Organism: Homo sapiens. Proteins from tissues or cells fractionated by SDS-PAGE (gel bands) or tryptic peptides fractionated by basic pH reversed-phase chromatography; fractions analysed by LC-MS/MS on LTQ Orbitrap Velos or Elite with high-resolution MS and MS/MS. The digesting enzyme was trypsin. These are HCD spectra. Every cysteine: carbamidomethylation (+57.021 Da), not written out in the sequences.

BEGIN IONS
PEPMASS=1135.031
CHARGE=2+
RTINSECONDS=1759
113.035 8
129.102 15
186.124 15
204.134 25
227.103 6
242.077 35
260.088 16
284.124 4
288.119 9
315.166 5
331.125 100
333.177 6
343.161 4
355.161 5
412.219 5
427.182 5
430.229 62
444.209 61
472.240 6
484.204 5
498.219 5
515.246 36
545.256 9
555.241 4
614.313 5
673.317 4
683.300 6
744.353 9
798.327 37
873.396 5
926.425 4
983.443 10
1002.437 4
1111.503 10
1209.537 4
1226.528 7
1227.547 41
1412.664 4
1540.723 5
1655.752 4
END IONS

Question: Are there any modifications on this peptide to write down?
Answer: Yes, the peptide is modified: carbamylation on the N-terminus.

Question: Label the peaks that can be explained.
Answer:
129.10 y1-H2O
186.12 y2-H2O
204.13 y2
227.10 PE internal
242.08 b2-H2O
260.09 b2
284.12 PEG internal
315.17 y3-H2O
331.13 b3
333.18 y3
343.16 AVDG internal
355.16 PGAE internal
412.22 y4-H2O
430.23 y4
444.21 b4
484.20 PGAEE internal
515.25 b5
545.26 y5
555.24 PGAEEA internal
614.31 b6
673.32 y6
744.35 y7
873.40 y8
1002.44 y9
1209.54 y12-H2O
1227.55 y12
1412.66 y14
1540.72 y16
1655.75 y17

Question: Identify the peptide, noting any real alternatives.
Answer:
#1 [Carbamyl]-SEALAVDGAGKPGAEEAQDPEGK 99%

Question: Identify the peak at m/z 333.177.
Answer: m/z 333.177 represents y3, namely the last 3 residues (EGK), charge 1+.

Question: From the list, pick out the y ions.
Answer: y2, y3, y4, y5, y6, y7, y8, y9, y12, y14, y16 and y17.

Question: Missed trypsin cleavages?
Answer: Count: 0.